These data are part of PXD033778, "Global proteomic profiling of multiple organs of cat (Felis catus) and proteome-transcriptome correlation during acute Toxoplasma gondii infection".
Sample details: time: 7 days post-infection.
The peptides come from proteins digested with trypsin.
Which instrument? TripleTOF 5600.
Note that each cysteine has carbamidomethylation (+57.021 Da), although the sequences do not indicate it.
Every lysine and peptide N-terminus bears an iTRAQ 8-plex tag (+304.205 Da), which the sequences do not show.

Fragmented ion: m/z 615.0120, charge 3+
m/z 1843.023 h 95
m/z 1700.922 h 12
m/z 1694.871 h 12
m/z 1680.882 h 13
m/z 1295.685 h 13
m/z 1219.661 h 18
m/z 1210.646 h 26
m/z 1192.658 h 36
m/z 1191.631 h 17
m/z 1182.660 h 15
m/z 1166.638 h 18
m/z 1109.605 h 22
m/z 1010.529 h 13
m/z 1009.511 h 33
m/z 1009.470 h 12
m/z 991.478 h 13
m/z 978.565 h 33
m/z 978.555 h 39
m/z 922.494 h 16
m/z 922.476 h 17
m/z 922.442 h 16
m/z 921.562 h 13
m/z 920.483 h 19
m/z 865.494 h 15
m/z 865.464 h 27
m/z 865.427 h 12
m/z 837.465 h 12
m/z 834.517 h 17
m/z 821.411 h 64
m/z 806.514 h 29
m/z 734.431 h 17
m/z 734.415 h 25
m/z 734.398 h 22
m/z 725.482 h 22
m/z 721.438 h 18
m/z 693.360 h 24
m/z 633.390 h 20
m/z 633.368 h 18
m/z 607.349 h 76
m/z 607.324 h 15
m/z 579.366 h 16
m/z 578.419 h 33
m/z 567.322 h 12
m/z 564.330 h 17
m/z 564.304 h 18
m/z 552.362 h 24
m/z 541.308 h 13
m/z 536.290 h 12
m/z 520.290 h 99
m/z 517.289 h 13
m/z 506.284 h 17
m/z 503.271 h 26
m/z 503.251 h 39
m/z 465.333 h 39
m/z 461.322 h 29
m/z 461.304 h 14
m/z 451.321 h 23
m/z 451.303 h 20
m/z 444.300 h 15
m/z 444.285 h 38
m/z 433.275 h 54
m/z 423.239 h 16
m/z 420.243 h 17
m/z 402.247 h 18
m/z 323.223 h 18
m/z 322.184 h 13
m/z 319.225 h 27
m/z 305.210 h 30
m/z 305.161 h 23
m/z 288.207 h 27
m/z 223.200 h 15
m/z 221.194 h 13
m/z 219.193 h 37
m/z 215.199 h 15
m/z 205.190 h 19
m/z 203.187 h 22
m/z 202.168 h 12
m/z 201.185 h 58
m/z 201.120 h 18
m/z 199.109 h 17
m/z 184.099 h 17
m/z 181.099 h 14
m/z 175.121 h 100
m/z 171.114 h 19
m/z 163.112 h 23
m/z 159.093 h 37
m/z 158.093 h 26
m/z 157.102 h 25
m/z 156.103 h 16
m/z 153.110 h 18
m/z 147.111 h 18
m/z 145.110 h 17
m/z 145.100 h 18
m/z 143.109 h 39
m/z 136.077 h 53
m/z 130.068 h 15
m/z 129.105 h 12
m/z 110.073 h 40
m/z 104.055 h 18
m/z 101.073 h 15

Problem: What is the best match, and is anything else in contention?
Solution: RYPLSGMTLPTFR, probability 90%

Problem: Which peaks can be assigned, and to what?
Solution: 175.121: y1, 322.184: y2, 423.239: y3, 520.290: y4, 633.368: y5, 734.415: y6, 865.464: y7, 922.476: y8, 1009.511: y9, 1219.661: y11, 461.322: b1, 721.438: b3, 834.517: b4, 921.562: b5, 978.565: b6, 1109.605: b7, 1210.646: b8, 158.093: y1-NH3, 305.161: y2-NH3, 503.271: y4-NH3, 607.349: b2-NH3, 1192.658: b8-H2O, 1182.660: a8, 1843.023: parent, 104.055: imm(M), 136.077: imm(Y)